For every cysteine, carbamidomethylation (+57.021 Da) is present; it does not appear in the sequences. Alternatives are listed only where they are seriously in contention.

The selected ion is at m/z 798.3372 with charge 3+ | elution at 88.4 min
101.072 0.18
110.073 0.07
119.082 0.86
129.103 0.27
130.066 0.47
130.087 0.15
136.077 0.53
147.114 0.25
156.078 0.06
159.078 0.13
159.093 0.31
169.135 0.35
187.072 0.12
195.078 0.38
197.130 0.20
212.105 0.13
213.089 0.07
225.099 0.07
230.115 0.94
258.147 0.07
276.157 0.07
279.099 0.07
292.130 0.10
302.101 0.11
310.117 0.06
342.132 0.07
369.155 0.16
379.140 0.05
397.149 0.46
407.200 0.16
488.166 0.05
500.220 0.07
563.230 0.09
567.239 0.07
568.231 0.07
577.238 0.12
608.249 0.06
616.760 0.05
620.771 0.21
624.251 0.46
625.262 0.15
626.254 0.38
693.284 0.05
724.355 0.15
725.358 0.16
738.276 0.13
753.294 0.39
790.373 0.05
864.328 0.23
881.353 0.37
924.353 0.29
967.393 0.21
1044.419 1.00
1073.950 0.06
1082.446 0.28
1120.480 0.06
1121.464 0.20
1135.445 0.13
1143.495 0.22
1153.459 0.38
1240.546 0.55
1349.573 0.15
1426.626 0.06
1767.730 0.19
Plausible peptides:
  TQSGN[+0.9840]HPEDWPVYQEGCMEK, probability 99%
Mass error: +6.7 ppm; Cleavages seen: 13 of 19; Source protein: CD82 antigen (CD82, P27701); Location: 200-219; Neutral mass: 2391.990 Da
Peaks accounted for:
ion	m/z
imm Q	101.072
imm H	110.073
y1-H2O	129.103
y2-NH3 2+	130.066
y1-NH3	130.087
imm Y	136.077
y1	147.114
EG-CO internal	159.078
imm W	159.093
PV-CO internal	169.135
EG internal	187.072
PV internal	197.130
b2-H2O	212.105
b2-NH3	213.089
b2	230.115
y2-H2O	258.147
y2	276.157
YQ internal	292.130
GN[+0.9840]H internal	310.117
PED internal	342.132
SGN[+0.9840]H internal	397.149
y3	407.200
y9-H2O 2+	563.230
y4	567.239
b10-H2O 2+	568.231
b10 2+	577.238
b6-H2O	608.249
b11-H2O 2+	616.760
y10 2+	620.771
y5	624.251
PEDWP internal	625.262
b6	626.254
y6	753.294
y7-NH3	864.328
y7	881.353
b9	967.393
y8	1044.419
y18-NH3 2+	1073.950
y18 2+	1082.446
b10-H2O	1135.445
y9	1143.495
b10	1153.459
y10	1240.546
b12	1349.573
y11	1426.626
y14	1767.730

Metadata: Species sampled: Homo sapiens. Digestion protease: trypsin. Fragmentation was carried out by HCD.